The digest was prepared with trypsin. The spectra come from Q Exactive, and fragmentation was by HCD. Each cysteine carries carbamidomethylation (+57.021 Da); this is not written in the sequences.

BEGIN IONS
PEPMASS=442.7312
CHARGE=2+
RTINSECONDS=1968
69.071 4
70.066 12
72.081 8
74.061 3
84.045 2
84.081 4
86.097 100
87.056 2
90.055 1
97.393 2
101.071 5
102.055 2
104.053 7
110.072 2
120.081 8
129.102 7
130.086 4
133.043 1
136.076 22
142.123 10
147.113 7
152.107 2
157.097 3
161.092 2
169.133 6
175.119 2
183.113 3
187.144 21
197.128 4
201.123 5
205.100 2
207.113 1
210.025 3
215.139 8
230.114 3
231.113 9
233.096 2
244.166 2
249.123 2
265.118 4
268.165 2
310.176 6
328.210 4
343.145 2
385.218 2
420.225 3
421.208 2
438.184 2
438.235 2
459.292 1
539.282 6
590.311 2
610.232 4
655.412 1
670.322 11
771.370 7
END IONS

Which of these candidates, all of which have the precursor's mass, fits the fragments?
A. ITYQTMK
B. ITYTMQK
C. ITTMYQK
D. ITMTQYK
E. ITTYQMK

Which one? D, ITMTQYK. Totals of matched b and y ions: 4 for A, 4 for B, 5 for C, 7 for D and 4 for E.

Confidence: 0.99
Identified fragments: {"imm T": 74.061, "imm Q-NH3": 84.045, "imm K-NH3": 84.081, "imm L/I": 86.097, "imm Q": 101.071, "imm M": 104.053, "y1-H2O": 129.102, "y1-NH3": 130.086, "imm Y": 136.076, "y1": 147.113, "a2": 187.144, "b2-H2O": 197.128, "internal TM-CO": 205.100, "b2": 215.139, "internal TQ": 230.114, "internal TM": 233.096, "y2": 310.176, "y3-H2O": 420.225, "y3-NH3": 421.208, "y3": 438.235, "y4": 539.282, "y5": 670.322, "y6": 771.370}